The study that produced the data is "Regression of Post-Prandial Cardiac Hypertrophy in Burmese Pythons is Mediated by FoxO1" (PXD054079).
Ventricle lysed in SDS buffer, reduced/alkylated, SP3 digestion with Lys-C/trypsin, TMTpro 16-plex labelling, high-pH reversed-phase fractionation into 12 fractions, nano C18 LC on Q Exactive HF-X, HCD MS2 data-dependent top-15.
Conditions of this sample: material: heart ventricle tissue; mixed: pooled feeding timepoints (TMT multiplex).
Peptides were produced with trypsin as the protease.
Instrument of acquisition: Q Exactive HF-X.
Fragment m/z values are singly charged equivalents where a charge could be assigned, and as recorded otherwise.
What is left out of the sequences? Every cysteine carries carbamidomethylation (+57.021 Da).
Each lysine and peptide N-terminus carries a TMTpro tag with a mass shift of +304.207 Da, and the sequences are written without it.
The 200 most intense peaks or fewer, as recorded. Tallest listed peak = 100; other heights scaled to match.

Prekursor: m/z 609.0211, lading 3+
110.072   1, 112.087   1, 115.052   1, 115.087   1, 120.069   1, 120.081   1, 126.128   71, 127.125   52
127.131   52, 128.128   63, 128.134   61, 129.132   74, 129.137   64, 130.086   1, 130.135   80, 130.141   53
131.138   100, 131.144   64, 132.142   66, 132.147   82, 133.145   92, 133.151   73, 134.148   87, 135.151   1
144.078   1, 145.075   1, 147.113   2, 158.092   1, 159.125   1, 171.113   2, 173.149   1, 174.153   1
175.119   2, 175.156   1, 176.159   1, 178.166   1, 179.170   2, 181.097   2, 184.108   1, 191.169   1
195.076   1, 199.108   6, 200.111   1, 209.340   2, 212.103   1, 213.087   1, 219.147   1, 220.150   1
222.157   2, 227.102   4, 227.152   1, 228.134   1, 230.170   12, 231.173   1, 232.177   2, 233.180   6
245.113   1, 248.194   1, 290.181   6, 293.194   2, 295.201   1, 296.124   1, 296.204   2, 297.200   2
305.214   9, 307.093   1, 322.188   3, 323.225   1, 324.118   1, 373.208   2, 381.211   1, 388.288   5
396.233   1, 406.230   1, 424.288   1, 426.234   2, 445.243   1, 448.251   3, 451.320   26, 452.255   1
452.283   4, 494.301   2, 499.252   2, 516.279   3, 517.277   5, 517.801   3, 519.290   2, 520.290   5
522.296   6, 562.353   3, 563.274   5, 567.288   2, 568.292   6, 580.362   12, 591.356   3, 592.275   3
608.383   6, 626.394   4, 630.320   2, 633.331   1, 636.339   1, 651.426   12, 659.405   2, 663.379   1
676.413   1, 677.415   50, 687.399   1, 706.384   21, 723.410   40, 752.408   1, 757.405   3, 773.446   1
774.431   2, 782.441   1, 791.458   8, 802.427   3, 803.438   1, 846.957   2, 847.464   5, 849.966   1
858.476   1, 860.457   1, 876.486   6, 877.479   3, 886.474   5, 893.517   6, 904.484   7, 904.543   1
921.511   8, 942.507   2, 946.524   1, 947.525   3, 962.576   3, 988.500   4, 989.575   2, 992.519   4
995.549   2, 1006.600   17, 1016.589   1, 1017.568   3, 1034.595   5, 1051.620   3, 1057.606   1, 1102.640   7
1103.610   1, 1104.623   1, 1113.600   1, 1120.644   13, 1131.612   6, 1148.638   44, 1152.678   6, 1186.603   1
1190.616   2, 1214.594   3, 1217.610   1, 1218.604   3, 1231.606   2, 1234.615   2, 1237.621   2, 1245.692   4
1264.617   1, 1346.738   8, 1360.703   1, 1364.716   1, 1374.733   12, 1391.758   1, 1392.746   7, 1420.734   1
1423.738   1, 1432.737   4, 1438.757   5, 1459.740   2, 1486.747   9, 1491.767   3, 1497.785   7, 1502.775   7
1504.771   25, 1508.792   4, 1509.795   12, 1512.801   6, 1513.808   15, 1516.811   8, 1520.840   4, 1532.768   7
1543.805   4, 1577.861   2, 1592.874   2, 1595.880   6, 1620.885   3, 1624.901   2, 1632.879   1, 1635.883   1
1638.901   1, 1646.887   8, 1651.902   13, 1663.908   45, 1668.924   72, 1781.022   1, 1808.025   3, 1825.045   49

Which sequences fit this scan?
FRDPTLNPEK
Confidence: 99%

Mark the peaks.
y1 451.32 | y2 580.36 | y3 677.42 | y4 791.46 | y4^2 396.23 | y5 904.54 | y7 1102.64 | b1 452.28 | b3 723.41 | b5 921.51 | b6 1034.60 | b6^2 517.80 | b7 1148.64 | b8 1245.69 | b9 1374.73 | y2-H2O 562.35 | y3-H2O 659.41 | y4-H2O 773.45 | y4-NH3 774.43 | b2-NH3 591.36 | b3-NH3 706.38 | b5-NH3 904.48 | b5-H2O^2 452.26 | b6-H2O 1016.59 | b6-NH3 1017.57 | b7-NH3 1131.61 | a1 424.29 | a5 893.52 | a6 1006.60 | a7 1120.64 | a9 1346.74 | prec 1825.05 | internal PTLN 426.23 | Imm-R-NH3 112.09 | Imm-F 120.08 | tag ion 305.21 | reporter ion 126.13 | reporter ion 127.13 | reporter ion 127.13 | reporter ion 128.13 | reporter ion 128.13 | reporter ion 129.13 | reporter ion 129.14 | reporter ion 130.14 | reporter ion 130.14 | reporter ion 131.14 | reporter ion 131.14 | reporter ion 132.14 | reporter ion 132.15 | reporter ion 133.15 | reporter ion 133.15 | reporter ion 134.15 | reporter ion 135.15

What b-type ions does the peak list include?
b1, b3, b5, b6, b7, b8 and b9.

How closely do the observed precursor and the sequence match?
Computed m/z 609.0203, giving +1.3 ppm error.

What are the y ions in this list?
y1, y2, y3, y4, y5 and y7.

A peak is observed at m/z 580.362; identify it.
The m/z 580.362 peak is y2, meaning the last 2 residues (EK), charge 1+.